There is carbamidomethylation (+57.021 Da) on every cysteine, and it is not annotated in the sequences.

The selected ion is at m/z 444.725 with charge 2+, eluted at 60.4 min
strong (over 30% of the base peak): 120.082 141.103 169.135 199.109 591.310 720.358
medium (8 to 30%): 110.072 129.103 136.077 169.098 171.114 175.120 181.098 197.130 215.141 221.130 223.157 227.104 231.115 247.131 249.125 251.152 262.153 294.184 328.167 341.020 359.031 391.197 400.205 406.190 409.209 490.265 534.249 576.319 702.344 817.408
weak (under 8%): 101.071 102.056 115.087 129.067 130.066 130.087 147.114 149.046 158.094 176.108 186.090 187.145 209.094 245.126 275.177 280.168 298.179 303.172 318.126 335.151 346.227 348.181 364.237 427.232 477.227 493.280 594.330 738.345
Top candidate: APETVESR (99%)
Modified residues: none
Calculated mass: 887.4349 Da
Explained intensity: 31%
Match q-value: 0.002
Fragment assignments:
* 102.056 = immonium E
* 141.103 = a2
* 158.094 = y1-NH3
* 169.098 = b2
* 175.120 = y1
* 245.126 = y2-NH3
* 262.153 = y2
* 391.197 = y3
* 400.205 = y7-H2O++
* 409.209 = y7++
* 490.265 = y4
* 591.310 = y5
* 702.344 = y6-H2O
* 720.358 = y6
* 817.408 = y7

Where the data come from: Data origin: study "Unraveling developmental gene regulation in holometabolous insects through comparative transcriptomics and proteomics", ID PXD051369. The material is from Bombyx mori. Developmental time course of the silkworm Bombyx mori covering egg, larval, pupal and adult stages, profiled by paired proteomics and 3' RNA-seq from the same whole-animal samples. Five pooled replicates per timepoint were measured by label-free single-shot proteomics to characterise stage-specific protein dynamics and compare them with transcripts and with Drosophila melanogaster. Conditions of this sample: material: whole animal; time: egg, freshly laid (white); stage: egg. Digestion: trypsin. MS instrument: Orbitrap Exploris 480 | fragmentation: HCD.